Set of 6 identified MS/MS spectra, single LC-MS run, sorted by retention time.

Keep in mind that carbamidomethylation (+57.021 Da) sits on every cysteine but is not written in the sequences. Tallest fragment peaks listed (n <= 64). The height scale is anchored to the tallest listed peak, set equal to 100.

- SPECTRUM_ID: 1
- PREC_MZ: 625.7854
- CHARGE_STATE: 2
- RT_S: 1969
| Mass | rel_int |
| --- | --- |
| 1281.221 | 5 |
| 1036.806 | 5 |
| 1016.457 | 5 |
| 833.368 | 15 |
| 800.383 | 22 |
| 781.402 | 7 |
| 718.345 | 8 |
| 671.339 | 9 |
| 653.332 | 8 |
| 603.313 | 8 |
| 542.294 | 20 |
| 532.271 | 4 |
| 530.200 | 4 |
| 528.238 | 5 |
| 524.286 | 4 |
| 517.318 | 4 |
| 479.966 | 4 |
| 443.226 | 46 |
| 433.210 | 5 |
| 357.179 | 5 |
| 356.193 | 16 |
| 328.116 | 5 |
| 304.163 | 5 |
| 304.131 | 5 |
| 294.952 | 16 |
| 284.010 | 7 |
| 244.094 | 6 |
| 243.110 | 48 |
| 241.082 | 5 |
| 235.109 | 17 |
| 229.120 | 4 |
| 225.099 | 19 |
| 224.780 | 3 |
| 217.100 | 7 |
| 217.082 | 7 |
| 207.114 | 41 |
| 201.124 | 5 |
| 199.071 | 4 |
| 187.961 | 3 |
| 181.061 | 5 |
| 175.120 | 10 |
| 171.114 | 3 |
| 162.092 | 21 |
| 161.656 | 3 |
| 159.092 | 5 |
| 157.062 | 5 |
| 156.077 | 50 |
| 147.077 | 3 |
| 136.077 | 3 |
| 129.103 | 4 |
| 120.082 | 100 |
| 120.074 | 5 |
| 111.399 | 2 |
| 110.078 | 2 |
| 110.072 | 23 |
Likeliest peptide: FSSQ[Deamidated]EEVSLSH [99%]
Assignments:
ion	m/z
immonium H	110.07
immonium F	120.08
y1	156.08
internal SQ[Deamidated]-H2O	199.07
internal SL	201.12
a2	207.11
internal SQ[Deamidated]	217.08
b2-H2O	217.10
y2-H2O	225.10
internal EV	229.12
b2	235.11
y2	243.11
b3-H2O	304.13
y3	356.19
y4	443.23
y5-H2O	524.29
y5	542.29
y6-H2O	653.33
y6	671.34
y7	800.38
y9	1016.46

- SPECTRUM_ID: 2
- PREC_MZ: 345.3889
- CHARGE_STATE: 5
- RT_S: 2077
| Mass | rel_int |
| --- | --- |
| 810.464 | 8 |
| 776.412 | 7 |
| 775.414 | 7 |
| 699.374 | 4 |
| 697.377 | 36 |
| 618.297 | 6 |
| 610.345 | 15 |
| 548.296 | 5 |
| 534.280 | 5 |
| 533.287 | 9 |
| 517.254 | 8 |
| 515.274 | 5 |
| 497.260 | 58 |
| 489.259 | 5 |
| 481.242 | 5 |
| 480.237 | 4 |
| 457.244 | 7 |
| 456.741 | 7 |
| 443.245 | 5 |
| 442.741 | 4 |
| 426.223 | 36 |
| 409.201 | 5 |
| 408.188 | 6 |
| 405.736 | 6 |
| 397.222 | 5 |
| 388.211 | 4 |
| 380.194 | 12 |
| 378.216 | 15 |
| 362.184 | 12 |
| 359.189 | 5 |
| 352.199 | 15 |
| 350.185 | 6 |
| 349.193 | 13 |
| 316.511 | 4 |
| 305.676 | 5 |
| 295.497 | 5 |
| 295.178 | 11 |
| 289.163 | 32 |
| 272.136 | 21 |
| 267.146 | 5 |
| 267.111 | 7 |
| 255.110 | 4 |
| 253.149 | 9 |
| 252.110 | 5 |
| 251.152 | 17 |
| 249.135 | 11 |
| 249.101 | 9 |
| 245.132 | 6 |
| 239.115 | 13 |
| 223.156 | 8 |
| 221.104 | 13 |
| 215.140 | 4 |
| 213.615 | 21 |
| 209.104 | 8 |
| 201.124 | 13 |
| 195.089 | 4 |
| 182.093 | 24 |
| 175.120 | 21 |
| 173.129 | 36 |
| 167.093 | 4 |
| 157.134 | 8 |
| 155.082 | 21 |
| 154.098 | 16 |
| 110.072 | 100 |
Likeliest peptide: [Gln->pyro-Glu]-QALTHLEHLSLAHNR [99%]
Assignments:
ion	m/z
immonium H	110.07
a2	155.08
internal LS-CO	173.13
y1	175.12
internal LS	201.12
internal AH	209.10
y3^2	213.62
internal LT	215.14
internal TH-H2O	221.10
internal HL-CO	223.16
internal TH	239.12
internal EH-H2O	249.10
y4^2	249.14
internal HL	251.15
internal HN	252.11
internal EH	267.11
y2-NH3	272.14
y2	289.16
y5^2	305.68
y8^3	316.51
y6^2	349.19
internal LTH	352.20
internal HLE-H2O	362.18
internal HLE	380.19
y10^3	397.22
y7^2	405.74
y3-NH3	409.20
y3	426.22
y4-NH3	480.24
internal THLE	481.24
y4	497.26
internal HLEH	517.25
y5	610.35
y6	697.38
y7	810.46

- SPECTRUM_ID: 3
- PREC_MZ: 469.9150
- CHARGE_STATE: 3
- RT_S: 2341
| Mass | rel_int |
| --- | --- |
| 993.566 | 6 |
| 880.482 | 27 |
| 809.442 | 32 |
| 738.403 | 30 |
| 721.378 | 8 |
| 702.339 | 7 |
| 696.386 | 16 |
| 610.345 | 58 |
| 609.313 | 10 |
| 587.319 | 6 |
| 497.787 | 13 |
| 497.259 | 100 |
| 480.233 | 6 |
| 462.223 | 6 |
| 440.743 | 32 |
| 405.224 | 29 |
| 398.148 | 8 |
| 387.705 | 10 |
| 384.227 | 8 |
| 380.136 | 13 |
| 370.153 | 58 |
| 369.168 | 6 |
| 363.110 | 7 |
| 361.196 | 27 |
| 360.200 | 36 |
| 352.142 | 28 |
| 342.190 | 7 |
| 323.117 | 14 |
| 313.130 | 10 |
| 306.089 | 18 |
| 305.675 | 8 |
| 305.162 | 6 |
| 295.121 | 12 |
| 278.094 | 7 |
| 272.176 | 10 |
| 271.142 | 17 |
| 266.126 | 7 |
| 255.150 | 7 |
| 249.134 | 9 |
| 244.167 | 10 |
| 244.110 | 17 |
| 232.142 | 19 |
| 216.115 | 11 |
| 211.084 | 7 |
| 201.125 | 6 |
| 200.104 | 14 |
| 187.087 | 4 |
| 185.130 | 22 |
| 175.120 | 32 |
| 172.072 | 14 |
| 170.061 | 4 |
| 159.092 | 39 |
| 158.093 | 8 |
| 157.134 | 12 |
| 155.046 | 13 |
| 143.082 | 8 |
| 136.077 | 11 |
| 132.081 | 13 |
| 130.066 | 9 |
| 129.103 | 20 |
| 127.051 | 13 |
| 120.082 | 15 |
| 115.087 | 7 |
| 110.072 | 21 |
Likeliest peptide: GNGWLAAQLHQGR [99%]
Assignments:
ion	m/z
immonium H	110.07
internal AA-CO	115.09
internal AA	143.08
b2-NH3	155.05
internal LA-CO	157.13
y1-NH3	158.09
immonium W	159.09
b2	172.07
y1	175.12
internal LA	185.13
internal AQ	200.10
b3-H2O	211.08
internal GW-CO	216.12
y2	232.14
internal GW	244.11
y4^2	249.13
internal HQ	266.13
internal AAQ	271.14
y5^2	305.68
y3-H2O	342.19
y3	360.20
y6-NH3^2	361.20
internal LAAQ	384.23
b4-NH3	398.15
y7^2	405.22
y8^2	440.74
y4-NH3	480.23
y4	497.26
y5	610.35
y6-NH3	721.38
y6	738.40
y7	809.44
y8	880.48
y9	993.57

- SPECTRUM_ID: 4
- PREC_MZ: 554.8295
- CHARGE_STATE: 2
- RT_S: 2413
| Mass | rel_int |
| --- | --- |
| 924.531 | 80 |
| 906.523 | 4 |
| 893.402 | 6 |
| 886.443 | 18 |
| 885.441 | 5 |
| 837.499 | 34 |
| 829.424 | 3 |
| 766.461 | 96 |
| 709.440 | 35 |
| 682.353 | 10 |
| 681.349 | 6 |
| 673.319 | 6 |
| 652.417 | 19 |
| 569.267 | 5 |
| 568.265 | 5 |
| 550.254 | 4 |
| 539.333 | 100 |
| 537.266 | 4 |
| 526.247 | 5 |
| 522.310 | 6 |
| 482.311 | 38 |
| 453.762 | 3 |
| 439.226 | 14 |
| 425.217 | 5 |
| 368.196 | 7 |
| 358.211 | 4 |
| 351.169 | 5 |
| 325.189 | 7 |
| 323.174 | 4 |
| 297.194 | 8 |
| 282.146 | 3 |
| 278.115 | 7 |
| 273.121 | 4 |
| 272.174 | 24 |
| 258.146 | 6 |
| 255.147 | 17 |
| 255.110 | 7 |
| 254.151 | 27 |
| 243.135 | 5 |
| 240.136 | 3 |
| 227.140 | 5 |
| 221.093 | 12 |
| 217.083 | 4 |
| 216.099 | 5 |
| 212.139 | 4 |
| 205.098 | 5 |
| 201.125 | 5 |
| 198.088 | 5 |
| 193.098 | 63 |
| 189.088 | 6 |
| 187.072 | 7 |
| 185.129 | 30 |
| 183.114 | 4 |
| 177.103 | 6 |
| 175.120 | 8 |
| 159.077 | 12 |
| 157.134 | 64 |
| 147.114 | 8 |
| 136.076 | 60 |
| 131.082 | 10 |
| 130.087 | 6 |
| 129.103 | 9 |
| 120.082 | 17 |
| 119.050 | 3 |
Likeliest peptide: ALSAGGLGPLPR [99%]
Assignments:
ion	m/z
internal SA-CO	131.08
a2	157.13
internal SA	159.08
y1	175.12
internal LS-H2O	183.11
b2	185.13
internal SAG-H2O	198.09
internal LS	201.13
internal SAG	216.10
b3-H2O	254.15
y2-NH3	255.15
y2	272.17
internal SAGG	273.12
b4-H2O	325.19
y10-H2O^2	453.76
y4	482.31
y5-NH3	522.31
y5	539.33
y6	652.42
y7	709.44
y8	766.46
y10-H2O	906.52
y10	924.53

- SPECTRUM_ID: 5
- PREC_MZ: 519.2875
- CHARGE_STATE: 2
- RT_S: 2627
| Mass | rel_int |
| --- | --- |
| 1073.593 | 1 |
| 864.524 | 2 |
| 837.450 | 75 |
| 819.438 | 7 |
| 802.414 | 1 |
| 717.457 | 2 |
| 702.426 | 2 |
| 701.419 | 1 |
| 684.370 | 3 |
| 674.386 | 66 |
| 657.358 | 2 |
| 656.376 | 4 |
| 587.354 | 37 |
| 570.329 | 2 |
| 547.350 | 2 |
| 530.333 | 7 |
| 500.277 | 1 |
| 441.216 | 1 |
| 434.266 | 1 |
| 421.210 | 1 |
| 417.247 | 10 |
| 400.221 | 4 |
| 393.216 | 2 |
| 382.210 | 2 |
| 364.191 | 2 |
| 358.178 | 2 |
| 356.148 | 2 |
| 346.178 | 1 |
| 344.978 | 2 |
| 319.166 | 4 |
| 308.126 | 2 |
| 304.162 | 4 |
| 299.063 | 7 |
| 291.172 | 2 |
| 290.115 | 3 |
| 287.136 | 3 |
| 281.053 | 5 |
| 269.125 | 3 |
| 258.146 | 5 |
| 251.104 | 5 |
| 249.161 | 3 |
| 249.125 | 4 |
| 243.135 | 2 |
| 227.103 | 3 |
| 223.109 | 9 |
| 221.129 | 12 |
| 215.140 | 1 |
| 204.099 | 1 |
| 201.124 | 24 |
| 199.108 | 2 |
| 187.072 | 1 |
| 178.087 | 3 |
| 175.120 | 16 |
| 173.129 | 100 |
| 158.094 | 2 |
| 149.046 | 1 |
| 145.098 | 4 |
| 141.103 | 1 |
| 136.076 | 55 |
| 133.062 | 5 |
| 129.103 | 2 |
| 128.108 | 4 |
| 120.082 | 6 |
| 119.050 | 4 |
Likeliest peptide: SLYSGLLER [99%]
Assignments:
ion	m/z
immonium Y	136.08
y1-NH3	158.09
a2	173.13
y1	175.12
b2	201.12
internal LE-CO	215.14
internal YS-CO	223.11
internal LE	243.14
internal YS	251.10
internal SGL	258.15
y2-NH3	287.14
internal YSG-H2O	290.12
y2	304.16
internal YSG	308.13
b3-H2O	346.18
b3	364.19
y3-NH3	400.22
y3	417.25
internal LYSG	421.21
y4	530.33
y5-NH3	570.33
y5	587.35
y6-H2O	656.38
y6-NH3	657.36
y6	674.39
y7-H2O	819.44
y7	837.45

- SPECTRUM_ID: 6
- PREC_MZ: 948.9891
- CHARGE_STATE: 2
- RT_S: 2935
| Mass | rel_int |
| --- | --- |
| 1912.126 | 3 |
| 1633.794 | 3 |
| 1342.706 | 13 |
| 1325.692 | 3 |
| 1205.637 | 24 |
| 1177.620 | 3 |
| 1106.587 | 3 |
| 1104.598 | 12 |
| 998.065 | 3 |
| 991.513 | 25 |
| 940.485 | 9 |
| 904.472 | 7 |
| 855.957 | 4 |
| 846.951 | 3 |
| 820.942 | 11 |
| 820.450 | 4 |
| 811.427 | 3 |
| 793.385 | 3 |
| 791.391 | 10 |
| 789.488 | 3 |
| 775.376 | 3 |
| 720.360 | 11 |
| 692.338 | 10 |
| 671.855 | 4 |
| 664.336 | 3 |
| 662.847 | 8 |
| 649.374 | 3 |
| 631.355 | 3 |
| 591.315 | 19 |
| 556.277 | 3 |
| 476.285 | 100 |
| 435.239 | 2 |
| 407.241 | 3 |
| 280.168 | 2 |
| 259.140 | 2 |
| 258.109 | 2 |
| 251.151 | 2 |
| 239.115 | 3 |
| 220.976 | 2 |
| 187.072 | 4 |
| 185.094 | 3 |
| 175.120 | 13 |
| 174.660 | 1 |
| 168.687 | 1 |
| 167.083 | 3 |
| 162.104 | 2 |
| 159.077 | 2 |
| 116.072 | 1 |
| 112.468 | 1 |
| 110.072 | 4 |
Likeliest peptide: GEAPSLHTLSLAEN[Deamidated]SLTR [99%]
Assignments:
ion	m/z
immonium H	110.07
a2	159.08
internal PS-H2O	167.08
y1	175.12
internal PS	185.09
b2	187.07
internal HT	239.12
internal LH	251.15
b3	258.11
y2-NH3	259.14
internal PSLH	435.24
y4	476.29
y5	591.32
internal PSLHTL	649.37
y12-H2O^2	662.85
y12^2	671.86
b7	692.34
y6	720.36
b8-H2O	775.38
y7	791.39
b8	793.39
y15-H2O^2	811.43
y15^2	820.45
y16-H2O^2	846.95
y16^2	855.96
y8	904.47
p-NH3^2	940.49
y9	991.51
y10	1104.60
b11	1106.59
b12	1177.62
y11	1205.64
y12-NH3	1325.69
y12	1342.71

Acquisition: The sample was prepared from Homo sapiens. Method used for fragmentation: HCD.